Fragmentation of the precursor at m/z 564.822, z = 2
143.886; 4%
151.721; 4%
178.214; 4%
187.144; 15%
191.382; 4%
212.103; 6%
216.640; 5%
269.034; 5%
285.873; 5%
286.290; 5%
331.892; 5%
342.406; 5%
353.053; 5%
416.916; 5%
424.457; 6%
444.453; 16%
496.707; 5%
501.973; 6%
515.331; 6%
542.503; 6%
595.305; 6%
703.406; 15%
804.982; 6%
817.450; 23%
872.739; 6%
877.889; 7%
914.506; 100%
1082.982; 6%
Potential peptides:
1. TLPNSTIQVR [good, 90%]
Modifications: none | Chemical formula: C48H85N15O16 | Calculated monoisotopic mass: 1127.6299 Da | Bonds covered: 4 of 9 | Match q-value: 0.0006 | Measured neutral mass: 1127.629 Da | Order not shown by the fragments: T1-L2, S5-T6, I7-R10
Peak identities: {"a2": 187.144, "internal PN": 212.103, "y4": 515.331, "y6": 703.406, "y7": 817.450, "y8": 914.506}

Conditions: Organism(s): Arabidopsis thaliana. Experimental condition: strain: Col-0; extract: anti-YFP co-immunoprecipitate. Cleaved with trypsin. The mass spectrometer used for acquisition was Q Exactive. Peaks come from MaxQuant's processed lists, in which most multiply charged fragments are given as 1+.